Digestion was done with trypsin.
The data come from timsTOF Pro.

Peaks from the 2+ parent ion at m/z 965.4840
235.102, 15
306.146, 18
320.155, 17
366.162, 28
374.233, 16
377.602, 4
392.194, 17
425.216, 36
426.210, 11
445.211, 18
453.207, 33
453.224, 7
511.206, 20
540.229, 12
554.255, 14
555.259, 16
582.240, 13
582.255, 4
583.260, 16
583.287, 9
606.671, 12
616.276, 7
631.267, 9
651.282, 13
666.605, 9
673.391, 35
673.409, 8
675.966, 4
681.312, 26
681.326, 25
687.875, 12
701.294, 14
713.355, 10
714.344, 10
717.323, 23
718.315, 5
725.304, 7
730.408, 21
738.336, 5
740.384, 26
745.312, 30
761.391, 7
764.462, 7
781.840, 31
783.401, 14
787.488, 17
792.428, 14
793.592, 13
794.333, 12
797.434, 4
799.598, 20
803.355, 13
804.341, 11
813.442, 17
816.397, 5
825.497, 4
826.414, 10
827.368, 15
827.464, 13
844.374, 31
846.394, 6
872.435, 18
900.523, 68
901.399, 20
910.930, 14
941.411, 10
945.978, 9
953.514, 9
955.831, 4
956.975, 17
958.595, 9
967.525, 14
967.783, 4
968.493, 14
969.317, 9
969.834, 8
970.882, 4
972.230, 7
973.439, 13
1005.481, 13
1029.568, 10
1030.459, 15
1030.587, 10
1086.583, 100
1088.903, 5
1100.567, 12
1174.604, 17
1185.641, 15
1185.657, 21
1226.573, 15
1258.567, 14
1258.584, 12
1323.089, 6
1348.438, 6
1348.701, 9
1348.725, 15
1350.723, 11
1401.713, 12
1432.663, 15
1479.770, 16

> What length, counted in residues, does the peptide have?
A total of 17 residues.

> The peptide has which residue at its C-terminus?
Lysine, K.

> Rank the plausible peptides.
{"YAAFEYVGENIWLGGIK": 0.99}

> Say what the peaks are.
235.102 is b2 | 306.146 is b3 | 374.233 is y4 | 425.216 is a4 | 453.207 is b4 | 554.255 is a5 | 582.255 is b5 | 673.409 is y6 | 717.323 is a6 | 745.312 is b6 | 844.374 is b7 | 900.523 is y8 | 901.399 is b8 | 956.975 is parent-NH3^2 | 1029.568 is y9 | 1030.459 is b9 | 1086.583 is y10 | 1185.657 is y11 | 1348.725 is y12

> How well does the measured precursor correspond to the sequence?
m/z calculated: 965.4909. Resulting error: -7.1 ppm.

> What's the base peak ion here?
That's y10 at m/z 1086.583, in other words the last 10 residues (GENIWLGGIK), charge 1+.

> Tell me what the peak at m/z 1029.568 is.
For m/z 1029.568, the assignment is y9: the last 9 residues (ENIWLGGIK), charge 1+.